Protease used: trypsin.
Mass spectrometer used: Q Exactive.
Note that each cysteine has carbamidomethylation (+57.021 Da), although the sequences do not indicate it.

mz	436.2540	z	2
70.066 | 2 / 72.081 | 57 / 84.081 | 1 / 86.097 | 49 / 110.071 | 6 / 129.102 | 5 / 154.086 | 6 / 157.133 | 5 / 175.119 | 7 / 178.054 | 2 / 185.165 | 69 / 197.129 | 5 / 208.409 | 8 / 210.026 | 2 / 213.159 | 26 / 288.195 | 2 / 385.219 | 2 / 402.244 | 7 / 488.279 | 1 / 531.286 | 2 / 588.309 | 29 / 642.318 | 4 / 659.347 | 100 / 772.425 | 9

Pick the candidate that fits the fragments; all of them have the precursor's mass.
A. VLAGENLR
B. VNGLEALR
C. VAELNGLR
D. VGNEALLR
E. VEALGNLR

Candidate A. Totals of matched b and y ions: 7 for A, 3 for B, 2 for C, 2 for D and 3 for E.

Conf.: firm, 99%
Annotated peaks: 72.081 immonium V | 86.097 immonium L/I | 175.119 y1 | 185.165 a2 | 213.159 b2 | 385.219 y3-NH3 | 402.244 y3 | 531.286 y4 | 588.309 y5 | 642.318 y6-NH3 | 659.347 y6 | 772.425 y7